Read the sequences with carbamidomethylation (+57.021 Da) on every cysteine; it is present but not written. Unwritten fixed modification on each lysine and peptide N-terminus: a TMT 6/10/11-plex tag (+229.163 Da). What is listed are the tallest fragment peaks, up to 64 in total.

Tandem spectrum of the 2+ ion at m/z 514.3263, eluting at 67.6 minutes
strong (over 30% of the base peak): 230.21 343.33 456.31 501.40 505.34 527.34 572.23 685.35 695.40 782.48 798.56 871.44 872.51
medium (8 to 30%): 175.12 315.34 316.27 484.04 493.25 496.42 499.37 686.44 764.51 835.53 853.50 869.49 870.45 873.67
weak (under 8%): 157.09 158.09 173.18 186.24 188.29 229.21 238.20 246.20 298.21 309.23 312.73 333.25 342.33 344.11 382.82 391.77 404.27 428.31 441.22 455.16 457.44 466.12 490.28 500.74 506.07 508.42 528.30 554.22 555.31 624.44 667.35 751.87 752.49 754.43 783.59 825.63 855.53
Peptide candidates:
#1 LLAPASAR [99%]
Modifications: only the fixed ones | Precursor mass error: -0.8 ppm | Explained intensity: 63% | Protein match: Pyruvate:ferredoxin oxidoreductase (PAPYR_12211, A0ABQ8U3W5) | Taxon: Paratrimastix pyriformis | Measured neutral mass: 1026.638 Da | Residues the ladder does not order: none
Marked peaks: [(157.09, "y1-H2O"), (158.09, "y1-NH3"), (175.12, "y1"), (246.20, "y2"), (315.34, "a1"), (333.25, "y3"), (343.33, "b1 or y7++"), (404.27, "y4"), (428.31, "a2"), (456.31, "b2"), (457.44, "b2 iso1"), (499.37, "a3"), (501.40, "y5"), (505.34, "p-H2O++"), (527.34, "b3"), (528.30, "b3 iso1"), (554.22, "y6-H2O"), (555.31, "y6-NH3"), (572.23, "y6"), (624.44, "b4"), (685.35, "y7"), (686.44, "y7 iso1"), (695.40, "b5"), (754.43, "a6"), (764.51, "b6-H2O"), (782.48, "b6"), (783.59, "b6 iso1"), (835.53, "b7-H2O"), (853.50, "b7")]

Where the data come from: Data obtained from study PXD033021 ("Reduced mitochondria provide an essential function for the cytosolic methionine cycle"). Sample origin: Paratrimastix pyriformis. The sample: material: cells; tmt channels: differential centrifugation subcellular fractions (LOPIT). The digestion used trypsin. Spectra from Orbitrap Fusion, fragmentation method CID. The fragment scans are low resolution (about ±0.5 m/z).